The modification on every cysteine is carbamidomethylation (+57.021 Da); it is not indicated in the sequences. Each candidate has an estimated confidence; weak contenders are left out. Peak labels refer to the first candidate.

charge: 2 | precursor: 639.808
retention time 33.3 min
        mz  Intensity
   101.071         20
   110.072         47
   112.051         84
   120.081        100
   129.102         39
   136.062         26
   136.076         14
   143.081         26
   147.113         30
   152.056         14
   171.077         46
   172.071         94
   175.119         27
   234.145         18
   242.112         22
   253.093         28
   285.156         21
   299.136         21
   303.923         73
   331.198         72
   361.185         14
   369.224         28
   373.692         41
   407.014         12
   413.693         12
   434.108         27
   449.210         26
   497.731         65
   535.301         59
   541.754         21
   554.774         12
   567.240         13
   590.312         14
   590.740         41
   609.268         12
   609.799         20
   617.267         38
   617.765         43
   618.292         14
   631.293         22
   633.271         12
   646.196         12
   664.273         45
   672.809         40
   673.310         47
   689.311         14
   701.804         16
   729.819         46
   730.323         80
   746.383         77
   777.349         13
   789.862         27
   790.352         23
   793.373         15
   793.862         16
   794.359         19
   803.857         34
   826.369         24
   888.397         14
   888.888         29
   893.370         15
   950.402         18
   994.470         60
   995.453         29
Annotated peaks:
- immonium Q, 101.071
- immonium H, 110.072
- y1-18, 129.102
- y1, 147.113
- b1, 172.071
- y2, 234.145
- b2, 285.156
- y3, 331.198
- y7^2, 413.693
- y8^2, 449.210
- y9^2, 497.731
- b5, 590.312
- prec-17^2, 631.293
- int(PAHDQD), 664.273
- y6, 689.311
- y7, 826.369
- y9, 994.470
Candidate: (+43.01)-QLPAHDQDPSK, 0.90
Formula: C53H83N17O20; Calculated mass: 1277.6000 Da; Matched intensity: 30%; Bond coverage: 8 of 10; Precursor neutral mass: 1277.601 Da; Order taken from the database: D6-D8

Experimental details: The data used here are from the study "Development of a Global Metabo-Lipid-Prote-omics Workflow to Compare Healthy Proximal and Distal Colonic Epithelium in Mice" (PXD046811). Sample source (organism): Mus musculus. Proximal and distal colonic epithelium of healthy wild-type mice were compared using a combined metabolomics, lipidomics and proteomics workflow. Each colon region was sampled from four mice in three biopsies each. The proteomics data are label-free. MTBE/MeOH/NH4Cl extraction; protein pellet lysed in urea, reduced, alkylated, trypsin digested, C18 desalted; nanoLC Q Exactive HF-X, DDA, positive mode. Sample details: genotype: wild type; health: healthy. Proteolysis was carried out with trypsin. The peptide ions were fragmented by HCD; the mass spectrometer was Q Exactive HF-X.